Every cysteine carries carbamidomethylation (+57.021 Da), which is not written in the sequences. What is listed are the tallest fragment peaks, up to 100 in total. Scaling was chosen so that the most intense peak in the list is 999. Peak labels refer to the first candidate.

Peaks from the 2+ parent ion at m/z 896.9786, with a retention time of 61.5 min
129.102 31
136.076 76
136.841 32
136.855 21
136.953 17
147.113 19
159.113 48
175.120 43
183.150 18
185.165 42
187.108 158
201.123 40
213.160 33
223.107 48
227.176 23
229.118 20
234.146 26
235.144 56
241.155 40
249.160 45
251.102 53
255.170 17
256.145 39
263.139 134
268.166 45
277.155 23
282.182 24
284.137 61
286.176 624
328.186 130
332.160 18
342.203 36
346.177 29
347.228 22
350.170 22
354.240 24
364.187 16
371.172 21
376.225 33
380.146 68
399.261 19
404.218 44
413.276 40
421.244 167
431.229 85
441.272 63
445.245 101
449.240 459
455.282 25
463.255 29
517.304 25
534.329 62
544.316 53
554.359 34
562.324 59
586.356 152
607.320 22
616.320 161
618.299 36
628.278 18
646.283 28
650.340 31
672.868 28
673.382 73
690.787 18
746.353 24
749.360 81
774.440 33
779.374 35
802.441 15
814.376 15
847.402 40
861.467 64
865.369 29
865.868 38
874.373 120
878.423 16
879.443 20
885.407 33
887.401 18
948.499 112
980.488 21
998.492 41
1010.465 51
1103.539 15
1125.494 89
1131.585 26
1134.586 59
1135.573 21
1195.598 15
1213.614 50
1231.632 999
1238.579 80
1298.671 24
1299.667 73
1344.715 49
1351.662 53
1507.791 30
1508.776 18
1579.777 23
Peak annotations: y1-H2O 129.102; Y immonium 136.076; y1 147.113; a2 159.113; b2 187.108; internal LS 201.123; y2 234.146; internal VY-CO 235.144; internal YI-CO 249.160; internal PW-CO 256.145; internal VY 263.139; b3-H2O 268.166; internal YI 277.155; internal PW 284.137; b3 286.176; y3 347.228; internal PWS 371.172; internal VYI 376.225; a4 421.244; b4 449.240; a5 534.329; b5-H2O 544.316; b5 562.324; y6 586.356; y12-H2O(2+) 607.320; y12(2+) 616.320; internal PWSSTS 646.283; y13(2+) 672.868; y7 673.382; y8 774.440; y9 861.467; y10 948.499; y11 1134.586; y12-H2O 1213.614; y12 1231.632; y13 1344.715; y14 1507.791
Proposed peptide: SVVYIPWSSTSPAALSK
Probability correct: 0.99
Also possible: -
Calculated monoisotopic mass: 1791.9407 Da; Precursor mass error: +1.1 ppm; Matched intensity: 64%; Bonds covered: 13 of 16; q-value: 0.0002; Source protein: Cytochrome b-c1 complex subunit Rieske, mitochondrial (PSYICH_LOCUS13911, A0A9P0DAI0); Protein positions: 35-51

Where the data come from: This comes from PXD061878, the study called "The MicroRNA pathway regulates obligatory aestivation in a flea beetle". Organism of origin: Psylliodes chrysocephalus. Recorded for this sample: material: whole body, adult females (pool of 4). Protein cleavage by trypsin. MS/MS on Q Exactive, fragmentation by HCD.